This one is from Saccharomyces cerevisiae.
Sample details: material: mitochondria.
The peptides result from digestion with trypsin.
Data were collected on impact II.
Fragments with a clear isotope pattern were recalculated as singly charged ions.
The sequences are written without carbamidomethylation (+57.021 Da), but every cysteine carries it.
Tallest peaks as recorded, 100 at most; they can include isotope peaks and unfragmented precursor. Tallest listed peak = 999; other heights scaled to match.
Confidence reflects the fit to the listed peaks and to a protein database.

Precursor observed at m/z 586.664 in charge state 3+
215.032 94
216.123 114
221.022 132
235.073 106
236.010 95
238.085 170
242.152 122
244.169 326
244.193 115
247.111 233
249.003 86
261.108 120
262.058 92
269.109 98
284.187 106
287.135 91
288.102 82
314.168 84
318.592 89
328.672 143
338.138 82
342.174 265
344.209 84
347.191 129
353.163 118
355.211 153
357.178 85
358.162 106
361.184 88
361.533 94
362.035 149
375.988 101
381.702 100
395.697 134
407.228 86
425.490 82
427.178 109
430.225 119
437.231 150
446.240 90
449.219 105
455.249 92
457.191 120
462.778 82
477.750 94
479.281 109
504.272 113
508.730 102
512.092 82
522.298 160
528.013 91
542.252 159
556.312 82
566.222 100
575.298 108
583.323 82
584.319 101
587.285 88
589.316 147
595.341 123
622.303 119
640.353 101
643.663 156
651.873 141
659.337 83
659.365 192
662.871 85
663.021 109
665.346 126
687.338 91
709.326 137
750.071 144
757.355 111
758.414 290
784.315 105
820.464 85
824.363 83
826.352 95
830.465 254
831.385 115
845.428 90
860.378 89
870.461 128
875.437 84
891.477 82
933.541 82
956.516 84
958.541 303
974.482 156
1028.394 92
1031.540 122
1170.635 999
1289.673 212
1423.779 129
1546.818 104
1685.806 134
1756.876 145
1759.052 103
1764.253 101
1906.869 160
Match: VLQDIKQNLEGLYPK
Assignment confidence: fairly high, 90%
Modified residues: none; Formula: C80H132N20O24; Calculated monoisotopic mass: 1756.9723 Da; Explained intensity: 5%; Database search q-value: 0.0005; Protein match: Delta(3,5)-Delta(2,4)-dienoyl-CoA isomerase (DCI1, Q08558); Residues the ladder does not order: V1-D4, K6-L12, P14-K15
Identified fragments: 244.169 y2 | 407.228 y3 | 595.341 y10^2 | 651.873 y11^2